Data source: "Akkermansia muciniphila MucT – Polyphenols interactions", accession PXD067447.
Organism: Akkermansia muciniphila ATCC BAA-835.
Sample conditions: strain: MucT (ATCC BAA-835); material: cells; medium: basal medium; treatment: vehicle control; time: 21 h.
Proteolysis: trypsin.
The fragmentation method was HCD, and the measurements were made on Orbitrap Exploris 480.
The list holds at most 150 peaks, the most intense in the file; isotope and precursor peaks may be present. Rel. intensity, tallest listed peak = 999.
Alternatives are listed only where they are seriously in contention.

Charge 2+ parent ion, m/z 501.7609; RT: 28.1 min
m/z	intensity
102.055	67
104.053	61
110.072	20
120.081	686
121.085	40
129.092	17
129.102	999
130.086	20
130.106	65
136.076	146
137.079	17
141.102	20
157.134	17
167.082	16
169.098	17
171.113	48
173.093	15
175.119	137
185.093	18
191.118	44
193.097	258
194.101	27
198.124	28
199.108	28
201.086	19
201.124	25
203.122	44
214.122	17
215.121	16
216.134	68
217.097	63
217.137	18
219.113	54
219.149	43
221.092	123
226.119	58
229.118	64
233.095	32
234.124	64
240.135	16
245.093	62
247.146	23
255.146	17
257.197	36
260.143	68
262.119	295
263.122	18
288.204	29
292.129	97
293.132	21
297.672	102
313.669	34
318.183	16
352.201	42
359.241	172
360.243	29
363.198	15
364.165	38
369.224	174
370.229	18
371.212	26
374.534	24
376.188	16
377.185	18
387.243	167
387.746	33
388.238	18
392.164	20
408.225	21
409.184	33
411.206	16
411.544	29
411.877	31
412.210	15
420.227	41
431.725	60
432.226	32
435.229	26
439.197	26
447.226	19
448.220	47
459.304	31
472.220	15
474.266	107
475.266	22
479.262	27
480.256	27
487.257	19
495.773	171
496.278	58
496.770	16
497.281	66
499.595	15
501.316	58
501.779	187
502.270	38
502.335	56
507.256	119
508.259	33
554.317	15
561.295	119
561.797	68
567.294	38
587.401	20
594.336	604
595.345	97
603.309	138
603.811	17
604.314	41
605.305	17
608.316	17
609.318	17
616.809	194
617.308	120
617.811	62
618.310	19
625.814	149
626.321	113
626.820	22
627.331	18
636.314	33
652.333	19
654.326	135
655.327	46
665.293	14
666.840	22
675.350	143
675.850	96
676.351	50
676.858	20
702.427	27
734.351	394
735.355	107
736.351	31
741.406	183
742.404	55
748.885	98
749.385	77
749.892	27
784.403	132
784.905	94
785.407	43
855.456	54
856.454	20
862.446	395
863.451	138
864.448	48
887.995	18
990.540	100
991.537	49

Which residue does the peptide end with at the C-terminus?
Arginine [R].

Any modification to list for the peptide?
Nope.

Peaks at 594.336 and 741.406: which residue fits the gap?
Between the peaks lies a gap of 147.070, matching phenylalanine (F), for which the residue mass is 147.068.

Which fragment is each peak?
mz,ion
120.081,imm F
121.085,imm F isotope
175.119,y1
234.124,a2
245.093,b2-NH3
255.146,y2-NH3
262.119,b2
263.122,b2 isotope
297.672,y5^2
352.201,y3-NH3
369.224,y3
370.229,y3 isotope
392.164,b3-NH3
409.184,b3
420.227,internal-PQPP
480.256,y4-NH3
497.281,y4
594.336,y5
595.345,y5 isotope
741.406,y6
742.404,y6 isotope
855.456,y7
856.454,y7 isotope

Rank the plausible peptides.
{"FNFPQPPR": "very strong, 99%"}

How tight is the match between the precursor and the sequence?
The expected m/z is 501.7614, making the error -1.0 ppm.

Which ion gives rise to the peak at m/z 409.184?
That peak, m/z 409.184, is b3: the first 3 residues (FNF), charge 1+.

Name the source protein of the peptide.
ABC transporter related (Amuc_0996, B2UQT9), residues 304 to 311.

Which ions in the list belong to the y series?
y1, y3, y4, y5, y6 and y7.